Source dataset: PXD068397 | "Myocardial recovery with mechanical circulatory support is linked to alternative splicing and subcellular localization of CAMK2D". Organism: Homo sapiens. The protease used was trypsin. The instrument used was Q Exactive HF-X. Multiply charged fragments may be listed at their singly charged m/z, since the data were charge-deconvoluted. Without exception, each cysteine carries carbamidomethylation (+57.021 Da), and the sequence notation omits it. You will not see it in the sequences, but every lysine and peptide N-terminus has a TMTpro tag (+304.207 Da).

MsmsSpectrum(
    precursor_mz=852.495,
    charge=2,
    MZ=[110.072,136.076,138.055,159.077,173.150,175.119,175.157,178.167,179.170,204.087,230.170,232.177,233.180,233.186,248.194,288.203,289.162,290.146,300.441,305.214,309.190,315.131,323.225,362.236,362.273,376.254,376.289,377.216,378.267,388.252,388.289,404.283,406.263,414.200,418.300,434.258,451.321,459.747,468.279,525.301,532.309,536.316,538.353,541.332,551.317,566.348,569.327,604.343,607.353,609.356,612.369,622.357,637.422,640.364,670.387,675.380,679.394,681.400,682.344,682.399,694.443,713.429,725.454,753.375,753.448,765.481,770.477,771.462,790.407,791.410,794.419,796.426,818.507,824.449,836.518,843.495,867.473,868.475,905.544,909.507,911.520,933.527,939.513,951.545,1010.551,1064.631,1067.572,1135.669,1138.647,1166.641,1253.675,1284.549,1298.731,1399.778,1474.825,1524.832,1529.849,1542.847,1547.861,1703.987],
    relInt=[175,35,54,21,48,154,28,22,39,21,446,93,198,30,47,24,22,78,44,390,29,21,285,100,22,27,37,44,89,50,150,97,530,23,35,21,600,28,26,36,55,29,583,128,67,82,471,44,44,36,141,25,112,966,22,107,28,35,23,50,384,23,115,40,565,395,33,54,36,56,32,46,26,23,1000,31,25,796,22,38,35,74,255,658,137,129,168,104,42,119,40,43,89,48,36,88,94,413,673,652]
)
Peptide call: TYALN[+0.9840]AAGVSK
Match confidence: confident, 99%
Alternative assignments: none
Formula: C64[13C]14H128N14[15N]4O23
Calculated monoisotopic mass: 1702.9751 Da
Bond coverage: 10 of 10
From protein: Titin (TTN, Q8WZ42)
Position in protein: 29842-29852
Observed mass: 1702.975 Da
Order not shown by the fragments: none
Peak labels:
451.321: y1
538.353: y2
637.422: y3
694.443: y4
765.481: y5
836.518: y6
951.545: y7
1064.631: y8
1135.669: y9
1298.731: y10
406.263: b1
569.327: b2
640.364: b3
753.448: b4
868.475: b5
939.513: b6
1010.551: b7
1067.572: b8
1166.641: b9
1253.675: b10
818.507: y6-18
933.527: y7-18
551.317: b2-18
622.357: b3-18
378.267: a1
541.332: a2
612.369: a3
725.454: a4
911.520: a6
1138.647: a9
843.495: p-18^2+
1703.987: p
315.131: N[+0.9840]AAG internal
136.076: Y immonium
305.214: tag ion